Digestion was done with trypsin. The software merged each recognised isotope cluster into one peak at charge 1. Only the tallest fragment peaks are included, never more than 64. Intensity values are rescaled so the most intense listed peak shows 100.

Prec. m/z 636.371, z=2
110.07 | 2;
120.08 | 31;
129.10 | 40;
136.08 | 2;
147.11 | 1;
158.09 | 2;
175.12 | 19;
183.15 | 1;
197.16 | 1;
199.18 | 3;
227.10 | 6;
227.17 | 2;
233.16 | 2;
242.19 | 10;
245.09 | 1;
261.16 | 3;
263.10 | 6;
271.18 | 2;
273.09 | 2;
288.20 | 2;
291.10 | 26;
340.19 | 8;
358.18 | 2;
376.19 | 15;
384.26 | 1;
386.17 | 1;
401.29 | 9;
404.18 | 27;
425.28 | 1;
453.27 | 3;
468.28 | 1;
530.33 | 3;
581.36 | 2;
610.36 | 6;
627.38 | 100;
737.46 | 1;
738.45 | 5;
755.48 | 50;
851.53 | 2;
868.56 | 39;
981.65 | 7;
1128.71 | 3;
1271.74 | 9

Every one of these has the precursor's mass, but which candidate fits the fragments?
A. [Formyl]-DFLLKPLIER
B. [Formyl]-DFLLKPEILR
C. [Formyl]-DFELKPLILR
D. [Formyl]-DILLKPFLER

Option B, [Formyl]-DFLLKPEILR. Compare the matched b and y ions: 9 for A, 11 for B, 6 for C and 2 for D.

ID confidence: high
Matched peaks:
175.12	y1
288.20	y2
401.29	y3
530.33	y4
627.38	y5
755.48	y6
868.56	y7
981.65	y8
1128.71	y9
291.10	b2
404.18	b3
158.09	y1-NH3
271.18	y2-NH3
384.26	y3-NH3
610.36	y5-NH3
737.46	y6-H2O
738.45	y6-NH3
851.53	y7-NH3
273.09	b2-H2O
386.17	b3-H2O
263.10	a2
376.19	a3
1271.74	prec
199.18	internal LL-CO
227.10	internal PE
227.17	internal LL
233.16	internal FL-CO
242.19	internal LK
261.16	internal FL
340.19	internal PEI
453.27	internal PEIL
468.28	internal LKPE
120.08	immonium F